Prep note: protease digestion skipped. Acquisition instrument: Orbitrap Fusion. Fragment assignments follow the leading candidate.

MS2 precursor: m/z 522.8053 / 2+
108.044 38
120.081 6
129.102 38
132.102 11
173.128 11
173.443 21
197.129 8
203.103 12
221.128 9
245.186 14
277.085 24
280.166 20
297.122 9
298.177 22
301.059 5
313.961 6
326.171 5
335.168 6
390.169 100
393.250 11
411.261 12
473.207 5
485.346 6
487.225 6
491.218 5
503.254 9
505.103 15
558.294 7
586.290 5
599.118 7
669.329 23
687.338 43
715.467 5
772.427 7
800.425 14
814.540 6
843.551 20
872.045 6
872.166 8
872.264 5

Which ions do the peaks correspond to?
{"390.17": "b3", "687.34": "b6", "277.09": "b2", "669.33": "b6-H2O", "298.18": "int. PVT", "280.17": "int. PVT-H2O", "245.19": "y2", "800.43": "b7", "411.26": "int. IPVT", "132.10": "y1", "197.13": "int. PV", "558.29": "a5", "772.43": "a7", "487.23": "b4", "586.29": "b5", "326.17": "b3-CH4SO"}

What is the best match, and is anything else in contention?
{"M(ox)EIPVTLII": "very strong, 99%"}

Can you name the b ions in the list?
b2, b3, b4, b5, b6 and b7.

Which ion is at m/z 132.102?
m/z 132.102 is y1: the last residue (I), charge 1+.

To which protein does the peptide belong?
Homocysteine-responsive endoplasmic reticulum-resident ubiquitin-like domain member 2 protein (HERPUD2, Q9BSE4), residues 6 to 14.